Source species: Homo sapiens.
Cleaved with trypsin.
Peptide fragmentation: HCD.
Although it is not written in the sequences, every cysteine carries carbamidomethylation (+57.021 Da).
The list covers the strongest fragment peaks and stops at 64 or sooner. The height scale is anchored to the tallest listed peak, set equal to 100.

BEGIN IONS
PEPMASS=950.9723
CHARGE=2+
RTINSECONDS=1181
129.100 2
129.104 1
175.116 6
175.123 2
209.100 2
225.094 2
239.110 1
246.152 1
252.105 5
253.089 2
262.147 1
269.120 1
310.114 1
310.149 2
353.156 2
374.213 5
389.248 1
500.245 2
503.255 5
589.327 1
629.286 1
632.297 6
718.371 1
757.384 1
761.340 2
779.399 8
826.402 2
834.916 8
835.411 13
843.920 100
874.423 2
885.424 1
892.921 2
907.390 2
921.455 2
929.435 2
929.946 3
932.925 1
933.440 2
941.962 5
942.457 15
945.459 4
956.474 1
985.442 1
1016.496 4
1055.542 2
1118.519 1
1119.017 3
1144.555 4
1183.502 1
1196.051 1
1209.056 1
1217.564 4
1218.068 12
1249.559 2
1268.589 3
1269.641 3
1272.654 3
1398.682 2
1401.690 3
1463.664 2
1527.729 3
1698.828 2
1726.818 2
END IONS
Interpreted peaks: 175.12 -> y_1 | 246.15 -> y_2 | 374.21 -> y_3 | 503.26 -> y_4 | 632.30 -> y_5 | 761.34 -> y_6 | 874.42 -> y_7 | 945.46 -> y_8 | 1016.50 -> y_9 | 1144.56 -> y_10 | 1272.65 -> y_11 | 1401.69 -> y_12 | 779.40 -> y_13^2+ | 843.92 -> y_14^2+ | 500.25 -> b_4 | 629.29 -> b_5 | 757.38 -> b_6 | 956.47 -> b_8 | 1269.64 -> b_11 | 1398.68 -> b_12 | 1527.73 -> b_13 | 1726.82 -> b_15 | 834.92 -> y_14-H2O^2+ | 835.41 -> y_14-NH3^2+ | 892.92 -> y_15-NH3^2+ | 1698.83 -> a_15 | 941.96 -> precursor-H2O^2+ | 942.46 -> precursor-NH3^2+
Peptide candidates:
1. VDEREKQAALEEEQAR | 99%
Formula: C77H129N25O31 | Matched intensity: 73% | Bond coverage: 14 of 15 | Protein: Phosphatidylinositol-binding clathrin assembly protein (PICALM, Q13492) | Protein positions: 319-334 | Order not fixed by the main ion series: V1-D2